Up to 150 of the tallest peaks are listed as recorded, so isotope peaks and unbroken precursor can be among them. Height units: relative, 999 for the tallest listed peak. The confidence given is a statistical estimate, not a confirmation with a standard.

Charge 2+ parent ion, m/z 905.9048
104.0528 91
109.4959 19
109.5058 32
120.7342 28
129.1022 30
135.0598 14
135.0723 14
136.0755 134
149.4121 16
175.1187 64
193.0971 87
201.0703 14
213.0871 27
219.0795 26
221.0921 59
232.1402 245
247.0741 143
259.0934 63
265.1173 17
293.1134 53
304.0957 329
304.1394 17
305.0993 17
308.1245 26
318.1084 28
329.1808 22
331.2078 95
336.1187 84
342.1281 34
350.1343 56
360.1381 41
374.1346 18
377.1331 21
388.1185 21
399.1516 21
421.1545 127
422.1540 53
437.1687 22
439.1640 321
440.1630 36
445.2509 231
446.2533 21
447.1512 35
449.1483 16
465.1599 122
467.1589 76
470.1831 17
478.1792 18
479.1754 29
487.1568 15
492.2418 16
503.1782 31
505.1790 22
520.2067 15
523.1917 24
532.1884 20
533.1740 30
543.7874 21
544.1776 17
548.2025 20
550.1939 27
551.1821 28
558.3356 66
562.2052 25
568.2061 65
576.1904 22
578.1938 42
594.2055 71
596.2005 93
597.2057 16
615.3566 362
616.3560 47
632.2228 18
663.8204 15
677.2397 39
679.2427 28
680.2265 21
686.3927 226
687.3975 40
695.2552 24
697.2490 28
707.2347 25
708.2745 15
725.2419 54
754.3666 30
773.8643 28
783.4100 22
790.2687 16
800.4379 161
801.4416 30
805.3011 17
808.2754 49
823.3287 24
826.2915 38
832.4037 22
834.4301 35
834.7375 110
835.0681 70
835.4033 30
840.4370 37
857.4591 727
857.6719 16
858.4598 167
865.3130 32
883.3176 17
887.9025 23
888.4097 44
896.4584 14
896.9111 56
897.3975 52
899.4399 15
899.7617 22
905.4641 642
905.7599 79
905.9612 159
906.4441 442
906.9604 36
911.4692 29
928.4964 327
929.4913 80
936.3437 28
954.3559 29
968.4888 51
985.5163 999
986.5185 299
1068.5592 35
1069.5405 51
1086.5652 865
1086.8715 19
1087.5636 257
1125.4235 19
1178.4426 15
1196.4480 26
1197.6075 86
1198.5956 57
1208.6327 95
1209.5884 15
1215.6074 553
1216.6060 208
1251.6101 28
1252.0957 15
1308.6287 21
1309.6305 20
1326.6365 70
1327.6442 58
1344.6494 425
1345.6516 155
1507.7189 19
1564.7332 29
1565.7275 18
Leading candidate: MDGYEETGAGNAGLNVGR
Confidence: 0.99
PTMs: none
Molecular formula: C73H115N23O29S
Share of listed intensity explained: 73%
Bond coverage: 16 of 17
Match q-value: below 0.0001
Neutral mass: 1809.795 Da
Peak identities:
y1 +R	175.1187
y2 +G	232.1402
y3 +V	331.2078
y4 +N	445.2509
y5 +L	558.3356
y6 +G	615.3566
y7 +A	686.3927
y8 +N	800.4379
y9 +G	857.4591
y10 +A	928.4964
y11 +G	985.5163
y12 +T	1086.5652
y12(2+)	543.7874
y13 +E	1215.6074
y14 +E	1344.6494
y15 +Y	1507.7189
y15(2+)	754.3666
y16 +G	1564.7332
b2 +MD	247.0741
b3 +G	304.0957
b4 +Y	467.1589
b5 +E	596.2005
b6 +E	725.2419
b7 +T	826.2915
b8 +G	883.3176
b9 +A	954.3559
b11 +GN	1125.4235
b12 +A	1196.4480
y8-NH3	783.4100
y9-NH3	840.4370
y10-NH3	911.4692
y11-NH3	968.4888
y12-H2O	1068.5592
y12-NH3	1069.5405
y14-H2O	1326.6365
y14-H2O(2+)	663.8204
y16-H2O(2+)	773.8643
b4-H2O	449.1483
b5-H2O	578.1938
b6-H2O	707.2347
b7-H2O	808.2754
b9-H2O	936.3437
b12-H2O	1178.4426
a2	219.0795
a4	439.1640
a5	568.2061
a6	697.2490
parent-NH3(2+)	897.3975
internal GY-CO	193.0971
internal GY	221.0921
internal EE	259.0934
internal YE-CO	265.1173
internal YE	293.1134
internal DGY	336.1187
internal EET-H2O	342.1281
internal GYE	350.1343
internal EET	360.1381
internal YEE	422.1540
internal DGYE	465.1599
internal GYEE	479.1754
imm(M)	104.0528
imm(Y)	136.0755
b3+i	305.0993
a4+i	440.1630
y4+i	446.2533
b5+i	597.2057
y6+i	616.3560
y7+i	687.3975
y8+i	801.4416
y9+i	858.4598
y11+i	986.5185
y12+i	1087.5636
y13+i	1216.6060
y14-H2O+i	1327.6442
y14+i	1345.6516
y16+i	1565.7275

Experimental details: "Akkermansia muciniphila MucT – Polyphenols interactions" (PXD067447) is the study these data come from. The biological material was derived from Akkermansia muciniphila ATCC BAA-835. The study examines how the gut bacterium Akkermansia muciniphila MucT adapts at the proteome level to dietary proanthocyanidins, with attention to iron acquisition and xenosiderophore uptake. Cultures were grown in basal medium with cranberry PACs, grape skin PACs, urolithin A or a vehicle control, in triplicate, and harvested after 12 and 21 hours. enzyme=trypsin. The instrument was Orbitrap Exploris 480, and the fragmentation method was HCD.